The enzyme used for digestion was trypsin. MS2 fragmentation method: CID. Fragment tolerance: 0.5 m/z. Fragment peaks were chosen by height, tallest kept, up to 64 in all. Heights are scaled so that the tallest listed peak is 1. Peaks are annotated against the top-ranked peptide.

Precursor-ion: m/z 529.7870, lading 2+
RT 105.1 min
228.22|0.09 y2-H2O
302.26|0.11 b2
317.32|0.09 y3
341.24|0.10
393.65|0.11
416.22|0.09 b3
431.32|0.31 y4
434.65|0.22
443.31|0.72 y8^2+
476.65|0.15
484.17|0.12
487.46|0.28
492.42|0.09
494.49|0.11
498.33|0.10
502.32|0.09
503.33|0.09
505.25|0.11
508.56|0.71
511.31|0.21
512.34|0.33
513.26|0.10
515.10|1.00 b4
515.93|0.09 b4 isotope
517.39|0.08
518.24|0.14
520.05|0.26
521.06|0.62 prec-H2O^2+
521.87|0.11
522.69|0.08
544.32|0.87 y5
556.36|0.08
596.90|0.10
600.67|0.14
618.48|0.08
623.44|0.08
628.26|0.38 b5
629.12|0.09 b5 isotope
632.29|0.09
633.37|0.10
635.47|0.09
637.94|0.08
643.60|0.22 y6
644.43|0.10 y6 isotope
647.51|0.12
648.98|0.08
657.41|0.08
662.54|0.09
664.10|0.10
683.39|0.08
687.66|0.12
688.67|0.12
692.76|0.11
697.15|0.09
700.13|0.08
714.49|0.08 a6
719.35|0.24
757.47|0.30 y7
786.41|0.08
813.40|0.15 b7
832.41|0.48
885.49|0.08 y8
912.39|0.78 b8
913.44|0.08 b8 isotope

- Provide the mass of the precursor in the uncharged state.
  1057.559 Da, obtained as 2 × (m/z − 1.00728).

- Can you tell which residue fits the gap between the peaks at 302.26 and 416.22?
  Difference 113.96, in line with asparagine (N) (residue mass 114.04).

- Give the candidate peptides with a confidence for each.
  (+42.01)-MQNVINAVK
Certainty: 99%

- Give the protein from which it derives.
  Ubiquitin-like-conjugating enzyme ATG3 (CGI_10024759, K1R934), residues 1 to 9; number of other genes with the same peptide: 1.

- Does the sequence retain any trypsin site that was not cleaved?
  No, none.